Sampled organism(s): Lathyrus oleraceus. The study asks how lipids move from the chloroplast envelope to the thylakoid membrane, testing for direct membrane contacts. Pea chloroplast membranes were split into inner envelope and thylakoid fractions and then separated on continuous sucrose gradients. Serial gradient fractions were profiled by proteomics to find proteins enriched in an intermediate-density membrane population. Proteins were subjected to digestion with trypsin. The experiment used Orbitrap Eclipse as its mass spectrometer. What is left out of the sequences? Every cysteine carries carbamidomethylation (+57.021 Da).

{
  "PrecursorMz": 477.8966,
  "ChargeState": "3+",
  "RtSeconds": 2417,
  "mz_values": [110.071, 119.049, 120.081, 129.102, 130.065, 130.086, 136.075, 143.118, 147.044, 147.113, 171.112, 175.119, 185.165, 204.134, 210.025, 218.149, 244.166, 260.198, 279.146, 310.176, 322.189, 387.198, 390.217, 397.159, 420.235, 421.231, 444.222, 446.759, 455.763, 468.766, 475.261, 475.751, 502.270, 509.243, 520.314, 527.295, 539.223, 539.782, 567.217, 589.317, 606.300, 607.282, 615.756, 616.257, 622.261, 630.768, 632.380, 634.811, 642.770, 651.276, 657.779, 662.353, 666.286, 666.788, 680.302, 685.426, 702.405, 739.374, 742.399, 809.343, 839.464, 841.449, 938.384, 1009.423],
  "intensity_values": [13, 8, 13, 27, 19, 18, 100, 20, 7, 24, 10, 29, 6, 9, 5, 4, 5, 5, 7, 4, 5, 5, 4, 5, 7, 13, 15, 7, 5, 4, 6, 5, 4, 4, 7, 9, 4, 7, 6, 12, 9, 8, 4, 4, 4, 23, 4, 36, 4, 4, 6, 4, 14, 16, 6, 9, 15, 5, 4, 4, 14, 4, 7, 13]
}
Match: YGDEQHLEEALK
How sure: 99%
Modifications: none; Formula: C62H94N16O23; Theoretical neutral mass: 1430.6678 Da; Bonds covered: 7 of 11; Measured neutral mass: 1430.668 Da; Order not shown by the fragments: D3-Q5, E8-A10
Matched peaks:
y1	147.113
y2	260.198
y5	589.317
y6	702.405
y7	839.464
y7^2	420.235
y10^2	606.300
y11^2	634.811
y1-18	129.102
y1-17	130.086
y8-18^2	475.261
y8-17^2	475.751
y9-18^2	539.782
imm(H)	110.071
imm(Y)	136.075